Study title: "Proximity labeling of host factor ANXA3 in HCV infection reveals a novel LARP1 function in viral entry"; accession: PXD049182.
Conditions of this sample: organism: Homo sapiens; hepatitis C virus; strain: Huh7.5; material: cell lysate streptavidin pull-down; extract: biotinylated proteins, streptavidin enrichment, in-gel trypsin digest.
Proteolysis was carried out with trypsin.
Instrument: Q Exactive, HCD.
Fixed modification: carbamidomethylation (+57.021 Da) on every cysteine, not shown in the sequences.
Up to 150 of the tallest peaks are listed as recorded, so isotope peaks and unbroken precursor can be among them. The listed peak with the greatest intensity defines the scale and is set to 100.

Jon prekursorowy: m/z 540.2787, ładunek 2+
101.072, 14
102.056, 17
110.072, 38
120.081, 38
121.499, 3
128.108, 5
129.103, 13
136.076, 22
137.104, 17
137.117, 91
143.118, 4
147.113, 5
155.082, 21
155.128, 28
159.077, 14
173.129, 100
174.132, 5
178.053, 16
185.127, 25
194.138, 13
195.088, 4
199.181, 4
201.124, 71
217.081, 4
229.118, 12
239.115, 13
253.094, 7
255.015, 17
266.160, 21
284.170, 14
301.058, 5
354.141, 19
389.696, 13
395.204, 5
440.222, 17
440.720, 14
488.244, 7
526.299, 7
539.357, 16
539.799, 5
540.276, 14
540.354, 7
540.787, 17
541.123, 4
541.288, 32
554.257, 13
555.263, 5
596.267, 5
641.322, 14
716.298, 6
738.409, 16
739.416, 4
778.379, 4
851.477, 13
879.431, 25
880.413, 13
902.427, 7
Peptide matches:
1. SITHDIEEK(+8) (0.99)
Modified residues: a heavy SILAC label on K9 | Chemical formula: C39[13C]6H74N10[15N]2O18 | Theoretical neutral mass: 1078.5386 Da | Precursor mass error: +3.9 ppm | Bonds covered: 6 of 8 | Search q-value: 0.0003 | Neutral mass: 1078.543 Da | Order not shown by the fragments: S1-I2, I6-E7
Labelled peaks:
155.13	y1
284.17	y2
526.30	y4
641.32	y5
778.38	y6
389.70	y6++
879.43	y7
440.22	y7++
201.12	b2
554.26	b5
137.12	y1-H2O
266.16	y2-H2O
395.20	y3-H2O
488.24	y8-NH3++
173.13	a2
540.28	parent++
229.12	internal DI
239.12	internal TH
253.09	internal HD
354.14	internal THD
102.06	E immonium
110.07	H immonium
174.13	a2 M+1
440.72	y7++ M+1
555.26	b5 M+1